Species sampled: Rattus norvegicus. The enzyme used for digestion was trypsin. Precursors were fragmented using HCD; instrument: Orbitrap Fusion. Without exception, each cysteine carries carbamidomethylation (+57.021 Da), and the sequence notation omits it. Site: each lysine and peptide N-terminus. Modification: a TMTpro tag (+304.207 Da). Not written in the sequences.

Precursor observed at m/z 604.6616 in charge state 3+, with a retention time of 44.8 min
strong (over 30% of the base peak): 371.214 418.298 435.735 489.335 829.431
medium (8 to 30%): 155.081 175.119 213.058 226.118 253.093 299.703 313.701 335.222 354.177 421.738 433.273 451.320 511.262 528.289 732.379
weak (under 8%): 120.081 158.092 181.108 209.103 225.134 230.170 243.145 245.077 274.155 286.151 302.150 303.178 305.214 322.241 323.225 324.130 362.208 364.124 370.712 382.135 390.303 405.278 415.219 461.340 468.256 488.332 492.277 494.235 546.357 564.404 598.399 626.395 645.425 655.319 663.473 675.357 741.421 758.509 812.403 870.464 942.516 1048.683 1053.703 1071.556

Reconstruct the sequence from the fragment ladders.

Converting the precursor at m/z 604.6616 (3+) to neutral mass gives 1810.963 Da.

y-ion ladder, read starting at the C-terminus, from H2O plus a proton (19.018):
y1 175.119: +156.101 = R
y2 303.178: +128.059 = Q
y4 528.289: +225.111 = a gap consistent with P + Q
y5 675.357: +147.068 = F
y6 732.379: +57.022 = G
y7 829.431: +97.052 = P
y8 942.516: +113.085 = L/I
y9 1071.556: +129.040 = E
Remaining mass between the last y ion and MH+: 740.41 = a gap, left open

b series, read from the N-terminus, beginning at a proton (1.007):
b1 418.298: +417.291 = L/I with the terminal +304.21
b2 489.335: +71.037 = A
b3 626.395: +137.060 = H
b4 741.421: +115.026 = D
b5 870.464: +129.043 = E

Partial sequence: LAHDELPGF<225.111>QR. L is written for L/I.

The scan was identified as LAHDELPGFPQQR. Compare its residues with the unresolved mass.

Gap 225.111 -> PQ (225.111)
Calculated mass 1810.965 Da; observed 1810.963 Da.

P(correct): 99%
Peak assignments:
175.119: y1
303.178: y2
528.289: y4
675.357: y5
732.379: y6
829.431: y7
415.219: y7²⁺
942.516: y8
1071.556: y9
418.298: b1
489.335: b2
626.395: b3
313.701: b3²⁺
741.421: b4
371.214: b4²⁺
870.464: b5
435.735: b5²⁺
492.277: b6²⁺
158.092: y1-NH3
286.151: y2-NH3
511.262: y4-NH3
812.403: y7-NH3
362.208: b4-H2O²⁺
390.303: a1
461.340: a2
598.399: a3
155.081: PG internal
181.108: AH-CO internal
209.103: AH internal
226.118: PQ internal
245.077: DE internal
253.093: HD internal
302.150: PGF internal
324.130: AHD internal
354.177: PQQ internal
364.124: HDE-H2O internal
382.135: HDE internal
655.319: PGFPQQ internal
120.081: immonium F
305.214: intact tag